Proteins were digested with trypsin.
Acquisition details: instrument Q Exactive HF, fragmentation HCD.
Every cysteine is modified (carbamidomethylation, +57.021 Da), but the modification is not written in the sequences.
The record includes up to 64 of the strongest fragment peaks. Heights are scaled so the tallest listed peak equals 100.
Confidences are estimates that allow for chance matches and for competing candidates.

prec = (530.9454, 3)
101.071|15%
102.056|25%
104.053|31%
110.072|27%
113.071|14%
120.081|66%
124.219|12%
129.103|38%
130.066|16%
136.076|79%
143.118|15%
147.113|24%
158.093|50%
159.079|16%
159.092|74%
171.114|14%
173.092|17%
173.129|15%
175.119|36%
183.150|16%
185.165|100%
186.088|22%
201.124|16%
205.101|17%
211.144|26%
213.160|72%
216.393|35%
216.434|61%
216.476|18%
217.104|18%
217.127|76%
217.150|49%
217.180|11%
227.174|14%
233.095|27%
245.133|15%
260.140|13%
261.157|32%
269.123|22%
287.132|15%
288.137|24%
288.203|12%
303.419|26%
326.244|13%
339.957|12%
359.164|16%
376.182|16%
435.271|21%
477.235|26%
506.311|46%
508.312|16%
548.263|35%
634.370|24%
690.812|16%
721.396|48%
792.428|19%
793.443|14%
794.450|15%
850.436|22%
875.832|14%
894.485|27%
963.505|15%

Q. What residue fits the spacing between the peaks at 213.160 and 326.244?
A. The match is leucine or isoleucine (L/I): gap 113.084, residue mass 113.084.

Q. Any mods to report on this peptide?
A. None to report.

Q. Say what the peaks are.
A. immonium E at 102.056; immonium M at 104.053; y1-H2O at 129.103; y1 at 147.113; immonium W at 159.092; a2 at 185.165; b2 at 213.160; y2 at 261.157; b3 at 326.244; y6-NH3++ at 359.164; y3 at 376.182; y4 at 477.235; y5 at 548.263

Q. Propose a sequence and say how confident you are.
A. IVLVAMETWATDNK
How sure: 99%